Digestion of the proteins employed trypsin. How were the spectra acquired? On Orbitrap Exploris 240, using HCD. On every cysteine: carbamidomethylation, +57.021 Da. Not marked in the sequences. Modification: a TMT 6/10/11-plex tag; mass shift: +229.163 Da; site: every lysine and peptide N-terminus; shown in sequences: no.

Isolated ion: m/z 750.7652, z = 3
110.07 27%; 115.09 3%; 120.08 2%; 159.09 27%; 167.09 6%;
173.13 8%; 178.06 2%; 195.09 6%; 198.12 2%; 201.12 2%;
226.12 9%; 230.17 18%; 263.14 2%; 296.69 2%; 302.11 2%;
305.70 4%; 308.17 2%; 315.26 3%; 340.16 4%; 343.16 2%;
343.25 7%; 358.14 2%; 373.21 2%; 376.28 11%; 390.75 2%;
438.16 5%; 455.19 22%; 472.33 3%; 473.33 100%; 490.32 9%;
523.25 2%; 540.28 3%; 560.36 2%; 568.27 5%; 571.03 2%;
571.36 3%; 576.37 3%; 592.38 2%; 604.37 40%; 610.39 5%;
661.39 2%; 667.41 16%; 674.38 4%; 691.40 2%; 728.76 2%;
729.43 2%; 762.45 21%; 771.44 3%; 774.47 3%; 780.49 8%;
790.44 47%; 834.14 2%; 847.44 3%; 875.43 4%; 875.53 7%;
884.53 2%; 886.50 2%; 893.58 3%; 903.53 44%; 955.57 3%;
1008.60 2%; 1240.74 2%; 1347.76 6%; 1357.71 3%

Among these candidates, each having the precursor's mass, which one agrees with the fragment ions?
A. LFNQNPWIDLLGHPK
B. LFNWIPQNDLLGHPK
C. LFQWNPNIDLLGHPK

Result: B, LFNWIPQNDLLGHPK.

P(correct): 99%
Explained peaks: 376.28 = y1 | 473.33 = y2 | 610.39 = y3 | 305.70 = y3++ | 667.41 = y4 | 780.49 = y5 | 390.75 = y5++ | 893.58 = y6 | 1008.60 = y7 | 1347.76 = y10 | 674.38 = y10++ | 343.25 = b1 | 490.32 = b2 | 604.37 = b3 | 790.44 = b4 | 903.53 = b5 | 1357.71 = b9 | 592.38 = y3-H2O | 886.50 = b5-NH3 | 315.26 = a1 | 576.37 = a3 | 762.45 = a4 | 875.53 = a5 | 167.09 = internal GH-CO | 195.09 = internal GH | 198.12 = internal PQ-CO | 226.12 = internal PQ | 308.17 = internal LGH | 340.16 = internal PQN | 343.16 = internal NDL | 358.14 = internal QND | 455.19 = internal PQND | 568.27 = internal PQNDL | 110.07 = imm. H | 120.08 = imm. F | 159.09 = imm. W | 230.17 = intact tag